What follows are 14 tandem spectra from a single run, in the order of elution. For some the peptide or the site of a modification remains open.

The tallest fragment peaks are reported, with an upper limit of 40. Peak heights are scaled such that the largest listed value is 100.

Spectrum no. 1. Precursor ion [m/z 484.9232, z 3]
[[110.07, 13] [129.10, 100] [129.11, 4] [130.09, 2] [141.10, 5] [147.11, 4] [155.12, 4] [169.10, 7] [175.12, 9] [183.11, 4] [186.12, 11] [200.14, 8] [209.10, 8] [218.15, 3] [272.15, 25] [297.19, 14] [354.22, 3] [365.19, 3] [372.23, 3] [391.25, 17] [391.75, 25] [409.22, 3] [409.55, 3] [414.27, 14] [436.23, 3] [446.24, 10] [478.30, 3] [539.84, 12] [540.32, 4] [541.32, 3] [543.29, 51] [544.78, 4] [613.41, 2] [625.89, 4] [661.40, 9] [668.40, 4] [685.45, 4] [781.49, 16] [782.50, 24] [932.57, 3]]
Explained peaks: 110.07 -> imm H; 129.11 -> imm R; 175.12 -> y1; 200.14 -> a2; 272.15 -> y5²⁺; 297.19 -> internal KPA; 354.22 -> internal GKPA; 365.19 -> b3; 409.22 -> y12³⁺; 409.55 -> y12³⁺ M+1; 436.23 -> b4; 446.24 -> y4; 543.29 -> y5; 544.78 -> y11²⁺
Top candidate: LNHASTTGKPAAER
Confidence: 90%
Also possible: none in contention
Chemical formula: C60H101N21O21; Precursor error: -0.2 ppm; Intensity explained: 34%; From protein: tRNA selenocysteine-associated protein 1 (100113884, A0A7M7G596); Location: 86-99; Species: Nasonia vitripennis

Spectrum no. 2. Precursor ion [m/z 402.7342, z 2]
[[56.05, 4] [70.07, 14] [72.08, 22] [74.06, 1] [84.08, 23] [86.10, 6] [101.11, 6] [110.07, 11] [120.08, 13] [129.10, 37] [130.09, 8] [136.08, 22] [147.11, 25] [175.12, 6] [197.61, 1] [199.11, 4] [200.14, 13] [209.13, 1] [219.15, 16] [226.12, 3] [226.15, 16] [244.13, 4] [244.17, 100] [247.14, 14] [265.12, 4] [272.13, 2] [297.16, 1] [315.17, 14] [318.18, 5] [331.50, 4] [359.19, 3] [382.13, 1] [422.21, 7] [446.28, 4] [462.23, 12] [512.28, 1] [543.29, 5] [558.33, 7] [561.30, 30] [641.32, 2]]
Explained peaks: 70.07 -> imm P; 72.08 -> imm V; 84.08 -> imm K-NH3; 101.11 -> imm K; 120.08 -> imm F; 129.10 -> y1-H2O; 130.09 -> y1-NH3; 147.11 -> y1; 200.14 -> internal AK; 219.15 -> a2; 226.15 -> y2-H2O; 244.17 -> y2; 247.14 -> b2; 315.17 -> internal AKD; 318.18 -> b3; 359.19 -> y3; 446.28 -> b4; 462.23 -> internal FAKD; 543.29 -> b5-H2O; 558.33 -> y5; 561.30 -> b5
Top candidate: VFAKDPK
Confidence: 99%
Also possible: none in contention
Chemical formula: C38H61N9O10; Precursor error: -0.4 ppm; Intensity explained: 82%; From protein: Protein transport protein SEC23 (100114786, A0A7M7GDQ9); Location: 391-397; Species: Nasonia vitripennis

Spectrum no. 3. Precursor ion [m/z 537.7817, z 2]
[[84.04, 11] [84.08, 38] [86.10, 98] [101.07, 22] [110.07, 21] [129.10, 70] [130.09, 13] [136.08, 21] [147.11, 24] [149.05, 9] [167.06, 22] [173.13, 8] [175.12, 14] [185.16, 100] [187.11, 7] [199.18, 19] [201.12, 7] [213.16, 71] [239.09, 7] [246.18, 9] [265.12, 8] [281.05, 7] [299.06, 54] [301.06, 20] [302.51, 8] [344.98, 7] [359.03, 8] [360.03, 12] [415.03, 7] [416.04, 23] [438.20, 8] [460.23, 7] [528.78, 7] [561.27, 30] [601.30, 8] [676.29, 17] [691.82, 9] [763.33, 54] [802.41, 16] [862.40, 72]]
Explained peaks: 86.10 -> imm L/I; 175.12 -> y1; 185.16 -> a2; 187.11 -> internal VS; 213.16 -> b2; 460.23 -> y4; 561.27 -> y5; 676.29 -> y6; 763.33 -> y7; 862.40 -> y8
Top candidate: LVVSDTGNNR
Confidence: 99%
Also possible: none in contention
Chemical formula: C43H75N15O17; Precursor error: +2.1 ppm; Intensity explained: 48%; From protein: Thioredoxin domain-containing protein (A0A7M7LMU8); Location: 316-325; Species: Nasonia vitripennis

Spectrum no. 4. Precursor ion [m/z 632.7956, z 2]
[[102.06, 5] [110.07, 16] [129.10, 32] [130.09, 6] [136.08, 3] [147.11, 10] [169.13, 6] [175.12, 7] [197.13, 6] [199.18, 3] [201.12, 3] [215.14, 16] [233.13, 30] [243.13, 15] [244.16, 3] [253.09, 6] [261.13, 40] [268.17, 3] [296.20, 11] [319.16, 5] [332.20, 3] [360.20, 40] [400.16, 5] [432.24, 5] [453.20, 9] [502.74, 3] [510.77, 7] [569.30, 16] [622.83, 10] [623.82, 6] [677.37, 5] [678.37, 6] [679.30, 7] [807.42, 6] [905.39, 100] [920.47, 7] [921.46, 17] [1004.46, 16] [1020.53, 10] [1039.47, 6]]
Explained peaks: 102.06 -> imm E; 175.12 -> y1; 197.13 -> b2-CH4SO; 233.13 -> a2; 261.13 -> b2; 296.20 -> b3-CH4SO; 332.20 -> a3; 360.20 -> b3; 453.20 -> y9²⁺; 502.74 -> y10²⁺; 679.30 -> y7; 905.39 -> y9; 1004.46 -> y10
Top candidate: M(ox)IVPEGESSGSR
Confidence: 90%
Also possible: none in contention
Chemical formula: C50H85N15O21S; Precursor error: +0.1 ppm; Intensity explained: 54%; From protein: 5'-3' exoribonuclease (A0A7M7QJ59); Location: 487-498; Species: Nasonia vitripennis

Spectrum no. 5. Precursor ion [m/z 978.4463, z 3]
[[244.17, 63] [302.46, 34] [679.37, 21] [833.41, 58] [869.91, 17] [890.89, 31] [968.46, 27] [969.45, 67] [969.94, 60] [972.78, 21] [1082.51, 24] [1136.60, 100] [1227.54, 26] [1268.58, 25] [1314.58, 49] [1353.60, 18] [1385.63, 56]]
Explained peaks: 244.17 -> y2; 679.37 -> y6; 890.89 -> b17²⁺; 1082.51 -> y10; 1268.58 -> y12
Top candidate: TKDSEAAKSDSSSIEEDANSSDSGYKPK
Confidence: 60%
Also possible: none in contention

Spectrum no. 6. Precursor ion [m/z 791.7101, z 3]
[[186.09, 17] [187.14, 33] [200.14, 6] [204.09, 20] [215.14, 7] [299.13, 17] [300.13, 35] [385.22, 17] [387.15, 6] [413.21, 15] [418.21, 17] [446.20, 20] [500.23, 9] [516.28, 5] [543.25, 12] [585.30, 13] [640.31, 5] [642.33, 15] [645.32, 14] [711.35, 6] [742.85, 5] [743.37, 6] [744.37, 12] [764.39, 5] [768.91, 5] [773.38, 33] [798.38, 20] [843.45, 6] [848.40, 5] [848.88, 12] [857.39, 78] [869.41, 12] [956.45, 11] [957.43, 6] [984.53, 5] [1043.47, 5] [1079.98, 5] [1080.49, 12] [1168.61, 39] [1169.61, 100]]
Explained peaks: 187.14 -> a2; 200.14 -> y2-H2O; 215.14 -> b2; 299.13 -> internal PSN; 300.13 -> internal ANN; 446.20 -> internal PSNF; 640.31 -> y6; 642.33 -> b6-H2O; 711.35 -> y7; 798.38 -> y8; 848.88 -> y19-NH3²⁺; 857.39 -> y19²⁺; 869.41 -> y9; 956.45 -> y10; 1043.47 -> y11; 1079.98 -> y23²⁺
Top candidate: TIPSNFPPSSAGSSSSASANNGHAK
Confidence: 90%
Also possible: none in contention
Chemical formula: C98H153N31O38; Precursor error: +3.9 ppm; Intensity explained: 43%

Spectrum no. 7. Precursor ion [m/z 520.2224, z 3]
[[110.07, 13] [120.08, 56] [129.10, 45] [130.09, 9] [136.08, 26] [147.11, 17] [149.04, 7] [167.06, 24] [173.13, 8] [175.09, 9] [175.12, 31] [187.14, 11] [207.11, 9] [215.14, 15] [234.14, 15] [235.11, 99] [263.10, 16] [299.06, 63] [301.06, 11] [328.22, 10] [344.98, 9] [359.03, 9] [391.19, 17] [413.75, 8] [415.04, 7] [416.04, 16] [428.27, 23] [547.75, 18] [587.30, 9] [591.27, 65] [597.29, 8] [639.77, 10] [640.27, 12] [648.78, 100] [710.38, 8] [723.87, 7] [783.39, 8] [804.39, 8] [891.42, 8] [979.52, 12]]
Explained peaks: 120.08 -> imm F; 175.12 -> y1; 235.11 -> a2; 263.10 -> b2; 391.19 -> y3; 547.75 -> y9²⁺; 591.27 -> y10²⁺; 639.77 -> y11-H2O²⁺; 640.27 -> y11-NH3²⁺; 648.78 -> y11²⁺
Top candidate: DFDSGFNRNDSER
Confidence: 90%
Also possible: none in contention
Chemical formula: C63H91N21O26; Precursor error: +0.6 ppm; Intensity explained: 50%

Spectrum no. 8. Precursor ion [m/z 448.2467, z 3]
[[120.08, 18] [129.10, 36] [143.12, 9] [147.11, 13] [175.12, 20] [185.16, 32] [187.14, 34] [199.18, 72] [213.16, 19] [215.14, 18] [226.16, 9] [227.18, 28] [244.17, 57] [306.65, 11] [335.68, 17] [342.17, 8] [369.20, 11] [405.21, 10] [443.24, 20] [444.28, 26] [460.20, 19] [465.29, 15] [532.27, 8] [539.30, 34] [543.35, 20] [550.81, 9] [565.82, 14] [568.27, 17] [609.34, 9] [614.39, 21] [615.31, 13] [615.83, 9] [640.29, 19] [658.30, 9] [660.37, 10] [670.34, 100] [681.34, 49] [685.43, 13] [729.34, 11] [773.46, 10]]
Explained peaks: 129.10 -> y1-H2O; 147.11 -> y1; 226.16 -> y2-H2O; 244.17 -> y2; 444.28 -> y4; 460.20 -> b4; 543.35 -> y5; 614.39 -> y6; 640.29 -> b6-H2O; 658.30 -> b6; 685.43 -> y7; 729.34 -> b7
Top candidate: KEDSPTAAVSLPK
Confidence: 99%
Also possible: none in contention
Chemical formula: C58H99N15O21; Precursor error: +3.2 ppm; Intensity explained: 29%; From protein: Apolipophorins (100120378, A0A7M7G5E8); Location: 266-278; Species: Nasonia vitripennis

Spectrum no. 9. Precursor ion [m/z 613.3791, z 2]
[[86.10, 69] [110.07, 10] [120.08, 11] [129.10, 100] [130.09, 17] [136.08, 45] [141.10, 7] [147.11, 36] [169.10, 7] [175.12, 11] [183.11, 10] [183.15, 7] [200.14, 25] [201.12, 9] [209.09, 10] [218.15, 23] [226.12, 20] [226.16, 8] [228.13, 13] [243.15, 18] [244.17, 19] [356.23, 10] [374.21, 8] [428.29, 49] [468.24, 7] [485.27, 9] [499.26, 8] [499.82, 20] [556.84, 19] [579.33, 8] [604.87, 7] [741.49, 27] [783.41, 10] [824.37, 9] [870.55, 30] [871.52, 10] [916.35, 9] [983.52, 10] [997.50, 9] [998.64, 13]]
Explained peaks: 86.10 -> imm L/I; 129.10 -> y1-H2O; 130.09 -> y1-NH3; 147.11 -> y1; 200.14 -> a2; 201.12 -> y2-NH3; 218.15 -> y2; 228.13 -> b2; 243.15 -> internal NK; 356.23 -> b3; 428.29 -> y4; 468.24 -> b4-NH3; 485.27 -> b4; 499.82 -> y9²⁺; 556.84 -> y10²⁺; 604.87 -> p-NH3²⁺; 741.49 -> y7
Top candidate: INKESLLPIAK
Confidence: 99%
Also possible: none in contention
Chemical formula: C56H100N14O16; Precursor error: -0.4 ppm; Intensity explained: 61%; From protein: UTP--glucose-1-phosphate uridylyltransferase (100122586, A0A7M7GF71); Location: 199-209; Species: Nasonia vitripennis

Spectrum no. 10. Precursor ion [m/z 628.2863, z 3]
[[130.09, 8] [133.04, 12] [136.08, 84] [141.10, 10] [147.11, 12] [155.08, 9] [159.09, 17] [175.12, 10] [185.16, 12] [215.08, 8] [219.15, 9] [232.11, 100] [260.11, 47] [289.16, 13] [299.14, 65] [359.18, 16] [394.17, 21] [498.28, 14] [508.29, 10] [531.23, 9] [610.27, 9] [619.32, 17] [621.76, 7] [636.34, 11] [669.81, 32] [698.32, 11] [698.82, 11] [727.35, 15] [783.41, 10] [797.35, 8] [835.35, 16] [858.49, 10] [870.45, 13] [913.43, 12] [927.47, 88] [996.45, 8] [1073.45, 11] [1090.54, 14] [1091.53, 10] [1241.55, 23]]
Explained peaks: 130.09 -> y1-NH3; 133.04 -> a1; 147.11 -> y1; 155.08 -> internal GP; 159.09 -> imm W; 232.11 -> a2; 260.11 -> b2; 359.18 -> b3; 394.17 -> y3; 531.23 -> y4; 610.27 -> y5-H2O; 669.81 -> y11²⁺; 698.32 -> y12²⁺; 698.82 -> y12²⁺ M+1; 727.35 -> y6; 913.43 -> y7; 1073.45 -> y8; 1241.55 -> y10
Top candidate: C(cam)VVEGPPAC(cam)WVPHSC(cam)K
Confidence: 99%
Also possible: none in contention
Chemical formula: C81H123N23O23S3; Precursor error: +2.5 ppm; Intensity explained: 46%; From protein: Chitin-binding type-2 domain-containing protein (100120933, A0A7M7QHH9); Location: 491-506; Species: Nasonia vitripennis

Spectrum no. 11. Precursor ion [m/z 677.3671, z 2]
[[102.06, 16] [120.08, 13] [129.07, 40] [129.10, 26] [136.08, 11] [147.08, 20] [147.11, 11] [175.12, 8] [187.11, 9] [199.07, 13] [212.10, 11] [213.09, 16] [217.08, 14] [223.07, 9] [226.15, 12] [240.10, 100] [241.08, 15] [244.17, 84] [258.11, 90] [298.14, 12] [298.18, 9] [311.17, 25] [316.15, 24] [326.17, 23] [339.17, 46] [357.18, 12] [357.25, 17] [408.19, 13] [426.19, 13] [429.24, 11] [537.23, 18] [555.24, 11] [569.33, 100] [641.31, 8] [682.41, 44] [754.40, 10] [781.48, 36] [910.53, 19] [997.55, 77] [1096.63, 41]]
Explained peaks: 102.06 -> a1; 129.10 -> y1-H2O; 147.11 -> y1; 187.11 -> internal VS; 199.07 -> internal SE-H2O; 213.09 -> internal PD; 217.08 -> internal SE; 226.15 -> y2-H2O; 240.10 -> b2-H2O; 241.08 -> b2-NH3; 244.17 -> y2; 258.11 -> b2; 298.14 -> internal VSE-H2O; 316.15 -> internal VSE; 326.17 -> internal LPD; 339.17 -> b3-H2O; 357.18 -> b3; 357.25 -> y3; 426.19 -> b4-H2O; 429.24 -> internal SEVL; 555.24 -> b5-H2O; 569.33 -> y5; 682.41 -> y6; 781.48 -> y7; 910.53 -> y8; 997.55 -> y9; 1096.63 -> y10
Top candidate: EQVSEVLPDIPK
Confidence: 99%
Also possible: none in contention
Chemical formula: C60H100N14O21; Precursor error: +0.7 ppm; Intensity explained: 82%; From protein: Uncharacterized protein (A0A7M7Q3P4); Location: 349-360; Species: Nasonia vitripennis

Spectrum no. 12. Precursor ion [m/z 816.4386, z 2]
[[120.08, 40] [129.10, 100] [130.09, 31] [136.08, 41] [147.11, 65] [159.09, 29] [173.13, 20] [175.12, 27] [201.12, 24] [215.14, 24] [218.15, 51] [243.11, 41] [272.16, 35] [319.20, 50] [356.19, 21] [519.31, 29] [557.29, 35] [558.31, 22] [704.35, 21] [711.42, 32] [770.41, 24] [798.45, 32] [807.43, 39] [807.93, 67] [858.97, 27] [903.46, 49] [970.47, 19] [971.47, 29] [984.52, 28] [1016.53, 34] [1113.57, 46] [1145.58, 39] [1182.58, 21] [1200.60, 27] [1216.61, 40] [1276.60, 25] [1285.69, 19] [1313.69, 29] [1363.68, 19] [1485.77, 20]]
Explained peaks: 129.10 -> y1-H2O; 130.09 -> y1-NH3; 147.11 -> y1; 159.09 -> imm W; 201.12 -> y2-NH3; 215.14 -> internal LT; 218.15 -> y2; 319.20 -> y3; 519.31 -> y5; 557.29 -> b9²⁺; 711.42 -> b6; 798.45 -> b7; 807.43 -> p-H2O²⁺; 807.93 -> p-NH3²⁺; 903.46 -> y8-H2O; 984.52 -> b8; 1113.57 -> b9; 1145.58 -> y10-NH3; 1182.58 -> b10-H2O; 1200.60 -> b10; 1285.69 -> a11; 1313.69 -> b11; 1485.77 -> b13
Top candidate: RAEILQSWESLTAK
Confidence: 99%
Also possible: none in contention
Chemical formula: C72H118N20O23; Precursor error: -3.2 ppm; Intensity explained: 65%

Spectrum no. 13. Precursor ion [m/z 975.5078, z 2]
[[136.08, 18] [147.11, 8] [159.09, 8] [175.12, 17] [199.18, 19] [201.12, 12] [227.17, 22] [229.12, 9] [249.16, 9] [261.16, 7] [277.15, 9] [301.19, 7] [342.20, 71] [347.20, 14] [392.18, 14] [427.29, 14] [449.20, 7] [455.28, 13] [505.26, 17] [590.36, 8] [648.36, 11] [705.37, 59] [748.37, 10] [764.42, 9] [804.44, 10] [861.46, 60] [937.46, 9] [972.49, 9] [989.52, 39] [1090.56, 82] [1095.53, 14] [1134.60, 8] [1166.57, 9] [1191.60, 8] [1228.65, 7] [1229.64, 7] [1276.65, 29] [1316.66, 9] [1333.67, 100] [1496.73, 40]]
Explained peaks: 175.12 -> y1; 972.49 -> b9-NH3; 989.52 -> b9; 1090.56 -> b10; 1191.60 -> y10
Top candidate: NFSVVVITETSLDEQLR
Confidence: 40%
Also possible: QYQLQAQKRHEEHVR (5%)
The fragments do not clearly separate these candidates.

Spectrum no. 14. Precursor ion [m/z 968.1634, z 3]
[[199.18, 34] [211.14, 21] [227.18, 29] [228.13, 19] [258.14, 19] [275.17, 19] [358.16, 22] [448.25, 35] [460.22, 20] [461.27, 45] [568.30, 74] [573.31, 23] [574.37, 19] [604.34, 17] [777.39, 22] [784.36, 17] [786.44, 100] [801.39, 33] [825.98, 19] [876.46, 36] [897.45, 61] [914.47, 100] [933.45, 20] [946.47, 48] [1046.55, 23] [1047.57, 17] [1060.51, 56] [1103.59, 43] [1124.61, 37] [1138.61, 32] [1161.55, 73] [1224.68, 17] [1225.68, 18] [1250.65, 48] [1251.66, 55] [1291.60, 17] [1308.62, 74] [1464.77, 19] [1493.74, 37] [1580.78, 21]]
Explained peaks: 211.14 -> internal LP; 228.13 -> internal LN; 258.14 -> y2-NH3; 275.17 -> y2; 358.16 -> internal IED; 460.22 -> b4; 461.27 -> y4; 568.30 -> internal PLIED; 573.31 -> b5; 784.36 -> b7-NH3; 786.44 -> y7; 801.39 -> b7; 897.45 -> b8-NH3; 914.47 -> b8; 946.47 -> y8; 1060.51 -> y9; 1124.61 -> b10; 1161.55 -> y10; 1291.60 -> y11-NH3; 1308.62 -> y11
Top candidate: LAM(ox)QLNNLPLIEDIFTNC(cam)PDLSVQK
Confidence: 99%
Also possible: none in contention
Chemical formula: C127H208N32O41S2; Precursor error: +2.3 ppm; Intensity explained: 61%; From protein: 26S proteasome non-ATPase regulatory subunit 2 (100121377, A0A7M7GEY0); Location: 251-275; Species: Nasonia vitripennis
Probable co-eluting peptide: ILTEDPKVQSILVNVFGGIVNC(cam)ATIAK (3+), giving 227.18 -> b2; 777.39 -> y7; 876.46 -> y8; 1103.59 -> y11; 1224.68 -> b11; 1250.65 -> y12

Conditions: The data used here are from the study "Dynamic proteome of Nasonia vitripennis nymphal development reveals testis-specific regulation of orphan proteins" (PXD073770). The sample derives from Nasonia vitripennis. Proteins were cut into peptides with trypsin. Recorded on Q Exactive HF.